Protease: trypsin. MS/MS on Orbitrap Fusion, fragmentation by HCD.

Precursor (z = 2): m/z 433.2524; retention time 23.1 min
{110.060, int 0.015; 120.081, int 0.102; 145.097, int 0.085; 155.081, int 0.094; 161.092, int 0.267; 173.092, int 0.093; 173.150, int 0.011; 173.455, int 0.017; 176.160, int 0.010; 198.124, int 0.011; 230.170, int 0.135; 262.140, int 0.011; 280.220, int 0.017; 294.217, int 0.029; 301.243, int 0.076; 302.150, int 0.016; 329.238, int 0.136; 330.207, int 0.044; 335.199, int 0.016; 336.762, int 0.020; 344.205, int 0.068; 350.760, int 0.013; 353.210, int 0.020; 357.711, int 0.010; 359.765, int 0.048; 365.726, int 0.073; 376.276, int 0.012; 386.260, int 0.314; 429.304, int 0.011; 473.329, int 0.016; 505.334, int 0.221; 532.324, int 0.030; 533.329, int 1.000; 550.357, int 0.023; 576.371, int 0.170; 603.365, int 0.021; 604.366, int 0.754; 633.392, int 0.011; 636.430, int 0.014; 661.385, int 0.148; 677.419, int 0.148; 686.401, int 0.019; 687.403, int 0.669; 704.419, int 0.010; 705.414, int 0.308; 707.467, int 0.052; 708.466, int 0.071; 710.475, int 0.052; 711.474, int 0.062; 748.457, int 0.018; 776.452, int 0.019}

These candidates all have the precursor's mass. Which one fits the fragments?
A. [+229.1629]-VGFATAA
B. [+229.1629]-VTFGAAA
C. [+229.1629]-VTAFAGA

Option A: [+229.1629]-VGFATAA.

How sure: almost certain, 99%
Ions assigned: 161.092 y2, 262.140 y3, 329.238 b1, 386.260 b2, 533.329 b3, 604.366 b4, 705.414 b5, 776.452 b6, 687.403 b5-H2O, 301.243 a1, 505.334 a3, 576.371 a4, 677.419 a5, 748.457 a6, 145.097 internal AT-CO, 155.081 internal AT-H2O, 173.092 internal AT, 120.081 imm F, 230.170 intact tag